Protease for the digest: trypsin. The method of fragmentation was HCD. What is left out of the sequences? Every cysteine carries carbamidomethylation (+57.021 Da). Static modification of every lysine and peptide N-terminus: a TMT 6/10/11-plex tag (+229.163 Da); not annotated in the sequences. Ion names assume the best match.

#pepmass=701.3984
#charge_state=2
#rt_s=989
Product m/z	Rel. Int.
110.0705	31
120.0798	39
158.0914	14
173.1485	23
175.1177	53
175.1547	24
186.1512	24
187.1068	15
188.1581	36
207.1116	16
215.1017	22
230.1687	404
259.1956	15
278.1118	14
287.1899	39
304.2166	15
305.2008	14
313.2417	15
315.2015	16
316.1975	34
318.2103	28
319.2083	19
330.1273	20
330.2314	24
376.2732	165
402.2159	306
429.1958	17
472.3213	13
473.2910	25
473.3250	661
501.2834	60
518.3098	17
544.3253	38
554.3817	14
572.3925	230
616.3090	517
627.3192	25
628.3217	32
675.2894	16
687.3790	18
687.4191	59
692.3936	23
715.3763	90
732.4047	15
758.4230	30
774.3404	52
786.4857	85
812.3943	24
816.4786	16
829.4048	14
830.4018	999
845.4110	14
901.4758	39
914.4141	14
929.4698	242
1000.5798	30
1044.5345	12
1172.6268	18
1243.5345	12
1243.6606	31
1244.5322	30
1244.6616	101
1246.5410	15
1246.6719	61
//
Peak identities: b6 at 830.4018; y2 at 473.3250; b4 at 616.3090; intact tag at 230.1687; b2 at 402.2159; b7 at 929.4698; y3 at 572.3925; y1 at 376.2732; b5 at 715.3763; y5 at 786.4857; b3 at 501.2834; y4 at 687.4191; a7 at 901.4758; b1 at 287.1899; y7 at 1000.5798; a3 at 473.2910; b6-H2O at 812.3943; p-H2O 2+ at 692.3936; internal DV at 215.1017; internal DVD at 330.1273; a5 at 687.3790; internal DVDV at 429.1958; a1 at 259.1956; internal DV-CO at 187.1068; y3-H2O at 554.3817
Proposed peptide: GDVDVDVPK - 99%
Chemical formula: C56[13C]8H106N12[15N]2O20
Bonds covered: 8 of 8
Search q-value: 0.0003
Measured neutral mass: 1400.782 Da
Stretches of unproven order: none